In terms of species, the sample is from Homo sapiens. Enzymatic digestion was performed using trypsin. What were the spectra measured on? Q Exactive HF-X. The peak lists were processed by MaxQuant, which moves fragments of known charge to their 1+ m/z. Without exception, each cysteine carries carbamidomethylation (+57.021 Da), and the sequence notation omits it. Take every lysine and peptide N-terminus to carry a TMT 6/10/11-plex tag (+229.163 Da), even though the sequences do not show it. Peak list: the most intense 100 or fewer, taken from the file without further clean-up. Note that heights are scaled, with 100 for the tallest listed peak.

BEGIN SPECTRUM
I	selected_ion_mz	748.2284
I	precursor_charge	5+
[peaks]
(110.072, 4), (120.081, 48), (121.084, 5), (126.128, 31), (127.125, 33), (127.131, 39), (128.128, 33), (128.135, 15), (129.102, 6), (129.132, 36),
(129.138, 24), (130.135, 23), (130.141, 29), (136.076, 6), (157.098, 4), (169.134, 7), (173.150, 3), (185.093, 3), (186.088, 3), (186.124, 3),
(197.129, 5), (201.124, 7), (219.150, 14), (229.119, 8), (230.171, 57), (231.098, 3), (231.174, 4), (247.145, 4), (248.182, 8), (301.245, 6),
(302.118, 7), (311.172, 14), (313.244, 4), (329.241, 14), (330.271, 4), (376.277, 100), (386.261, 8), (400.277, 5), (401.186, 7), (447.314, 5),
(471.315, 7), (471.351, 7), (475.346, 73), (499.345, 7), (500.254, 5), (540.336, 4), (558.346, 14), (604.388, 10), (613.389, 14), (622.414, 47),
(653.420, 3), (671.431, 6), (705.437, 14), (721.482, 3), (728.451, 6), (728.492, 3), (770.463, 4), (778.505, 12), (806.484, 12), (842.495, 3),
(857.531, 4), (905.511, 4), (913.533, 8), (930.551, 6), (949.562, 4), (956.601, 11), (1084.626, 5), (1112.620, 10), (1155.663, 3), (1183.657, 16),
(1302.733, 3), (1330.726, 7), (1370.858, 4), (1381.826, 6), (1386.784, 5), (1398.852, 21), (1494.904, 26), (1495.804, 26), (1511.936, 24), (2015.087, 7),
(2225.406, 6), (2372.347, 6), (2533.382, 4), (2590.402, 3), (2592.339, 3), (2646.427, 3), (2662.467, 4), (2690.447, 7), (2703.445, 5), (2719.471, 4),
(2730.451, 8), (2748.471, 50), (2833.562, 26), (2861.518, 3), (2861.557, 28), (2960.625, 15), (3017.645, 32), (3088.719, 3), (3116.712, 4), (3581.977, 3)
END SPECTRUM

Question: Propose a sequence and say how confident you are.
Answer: VAASIGNAQKLPMCDKCGTGIVGVFVK (prob. 0.99)

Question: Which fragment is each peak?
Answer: immonium F 120.081; immonium F isotope 121.084; reporter 126.128; reporter 127.125; reporter 127.131; reporter 128.128; reporter 128.135; VG-CO internal 129.102; reporter 129.132; reporter 129.138; reporter 130.135; reporter 130.141; VG internal 157.098; NA internal 186.088; SI internal 201.124; VF-CO internal 219.150; cleaved tag 230.171; cleaved tag isotope 231.174; VF internal 247.145; a1 301.245; b1 329.241; y1 376.277; b2 400.277; b3 471.315; KL internal 471.351; y2 475.346; b4-H2O 540.336; b4 558.346; y3 622.414; b5-H2O 653.420; b5 671.431; y4 721.482; b6 728.451; y5 778.505; b7 842.495; b8 913.533; a10 1370.858; b10-NH3 1381.826; b10 1398.852; b11-NH3 1494.904; b11 1511.936; b15 2015.087; b16 2372.347; a19 2662.467; b19 2690.447; b20-NH3 2730.451

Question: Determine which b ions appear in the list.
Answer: b1, b2, b3, b4, b5, b6, b7, b8, b10, b11, b15, b16 and b19.

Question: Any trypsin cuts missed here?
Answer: 2: after K10 and K16.